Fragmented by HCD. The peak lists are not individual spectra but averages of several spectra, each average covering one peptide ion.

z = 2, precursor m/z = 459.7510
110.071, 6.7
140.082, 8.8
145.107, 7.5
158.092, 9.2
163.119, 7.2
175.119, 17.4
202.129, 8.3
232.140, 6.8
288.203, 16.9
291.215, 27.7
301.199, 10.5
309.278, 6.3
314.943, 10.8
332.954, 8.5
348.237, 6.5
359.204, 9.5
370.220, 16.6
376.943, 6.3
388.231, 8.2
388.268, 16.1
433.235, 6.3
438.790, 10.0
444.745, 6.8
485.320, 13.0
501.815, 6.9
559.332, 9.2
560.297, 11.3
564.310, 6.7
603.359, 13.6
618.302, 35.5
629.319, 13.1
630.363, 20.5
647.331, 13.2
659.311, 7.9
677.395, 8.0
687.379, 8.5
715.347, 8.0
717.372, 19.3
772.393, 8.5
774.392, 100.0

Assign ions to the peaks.
145.107 (cleaved tag), 158.092 (y1-NH3), 175.119 (y1), 202.129 (b1), 301.199 (b2), 359.204 (y3), 433.235 (a3), 560.297 (b4), 618.302 (y5), 629.319 (b5-H2O), 647.331 (b5), 717.372 (y6)

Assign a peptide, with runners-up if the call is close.
(+144.10)-GVC(+57.02)VSPR [very strong, 99%]

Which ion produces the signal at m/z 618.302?
Assignment for m/z 618.302: y5, i.e. the last 5 residues (CVSPR), charge 1+.